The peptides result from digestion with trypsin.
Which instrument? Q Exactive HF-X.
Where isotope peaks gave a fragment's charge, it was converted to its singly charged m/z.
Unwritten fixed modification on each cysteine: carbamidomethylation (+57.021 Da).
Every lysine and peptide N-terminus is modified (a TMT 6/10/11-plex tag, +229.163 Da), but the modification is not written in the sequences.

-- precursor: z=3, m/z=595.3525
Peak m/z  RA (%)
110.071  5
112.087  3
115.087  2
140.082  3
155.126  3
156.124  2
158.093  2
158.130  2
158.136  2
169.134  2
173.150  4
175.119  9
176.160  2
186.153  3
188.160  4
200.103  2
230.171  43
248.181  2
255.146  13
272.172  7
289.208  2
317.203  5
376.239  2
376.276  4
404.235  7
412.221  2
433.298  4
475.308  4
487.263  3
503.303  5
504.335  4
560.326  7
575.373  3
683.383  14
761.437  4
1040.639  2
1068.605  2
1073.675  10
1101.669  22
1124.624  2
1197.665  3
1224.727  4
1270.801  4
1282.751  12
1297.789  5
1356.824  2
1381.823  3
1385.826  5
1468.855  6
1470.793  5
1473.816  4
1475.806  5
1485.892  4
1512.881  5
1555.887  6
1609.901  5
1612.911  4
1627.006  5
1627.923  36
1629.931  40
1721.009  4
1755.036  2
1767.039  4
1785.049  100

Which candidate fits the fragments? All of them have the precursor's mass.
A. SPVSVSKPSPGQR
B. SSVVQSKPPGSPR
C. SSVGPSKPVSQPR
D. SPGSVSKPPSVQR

C, namely SSVGPSKPVSQPR.

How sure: near certain, 99%
Peak identities:
230.171: intact tag
1101.669: b7
683.383: y6
255.146: y2-NH3
1073.675: a7
175.119: y1
272.172: y2
404.235: b2
560.326: b4
317.203: b1
503.303: b3
1512.881: b11
1297.789: b9
475.308: a3
1224.727: y9
112.087: immonium R-NH3
487.263: y4
158.093: y1-NH3
412.221: int PVSQ
289.208: a1
376.239: a2
1040.639: y7